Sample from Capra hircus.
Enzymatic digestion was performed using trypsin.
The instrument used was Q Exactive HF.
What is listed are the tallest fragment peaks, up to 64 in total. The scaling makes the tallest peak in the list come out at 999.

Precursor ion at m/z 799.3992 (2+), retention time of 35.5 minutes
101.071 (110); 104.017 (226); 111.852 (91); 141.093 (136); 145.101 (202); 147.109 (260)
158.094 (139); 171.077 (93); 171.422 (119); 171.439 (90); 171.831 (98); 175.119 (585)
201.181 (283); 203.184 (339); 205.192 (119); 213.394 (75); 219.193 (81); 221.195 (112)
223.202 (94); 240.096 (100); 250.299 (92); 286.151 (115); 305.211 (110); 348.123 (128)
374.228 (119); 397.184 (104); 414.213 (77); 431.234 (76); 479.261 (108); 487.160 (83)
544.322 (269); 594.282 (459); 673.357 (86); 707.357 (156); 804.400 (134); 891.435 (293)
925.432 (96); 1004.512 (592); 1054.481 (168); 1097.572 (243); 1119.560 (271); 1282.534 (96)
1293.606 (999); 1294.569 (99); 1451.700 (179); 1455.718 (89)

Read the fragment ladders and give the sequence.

Precursor neutral mass is 1596.784 Da (m/z 799.3992, charge state 2+).

y ions read from the C-terminal end; the starting point is water plus a proton (19.018):
y1 175.119: +156.101 = R
y3 431.234: +256.115 = a mass that would fit Q + Q
y4 544.322: +113.088 = L/I
y5 673.357: +129.035 = E
y6 804.400: +131.043 = M
y7 891.435: +87.035 = S
y8 1004.512: +113.077 = L/I
MH+ - last y ion: 593.28 = tentatively C(+57.02) + E, after taking off the terminal +304.21, order unknown

Beginning at a proton (1.007), read the b ions from the N-terminus:
b? 479.261: +478.254 = a mass that would fit S + S, after taking off the terminal +304.21
b? 594.282: +115.021 = D
b? 707.357: +113.075 = L/I
b? 925.432: +218.075 = tentatively A + M(+15.99), or M + S, order unknown
b? 1054.481: +129.049 = E

Putting the steps together: (478.254 Da)DLSMEL(256.115 Da)R. This is not a full sequence. Mass does not tell L from I, so L stands for either.

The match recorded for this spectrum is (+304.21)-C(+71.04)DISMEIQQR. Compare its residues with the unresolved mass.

478.254 Da is (+304.21)-C(+71.04), whose residues add up to 478.252.
256.115 Da is QQ, whose residues add up to 256.117.
Peptide mass: 1596.791 Da (calculated).

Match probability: 0.90
Fragment assignments:
101.071	Q immonium
158.094	y1-NH3
175.119	y1
286.151	y2-NH3
305.211	cleaved tag
348.123	internal SME
414.213	y3-NH3
431.234	y3
479.261	b1
544.322	y4
594.282	b2
673.357	y5
707.357	b3
804.400	y6
891.435	y7
925.432	b5
1004.512	y8
1054.481	b6
1119.560	y9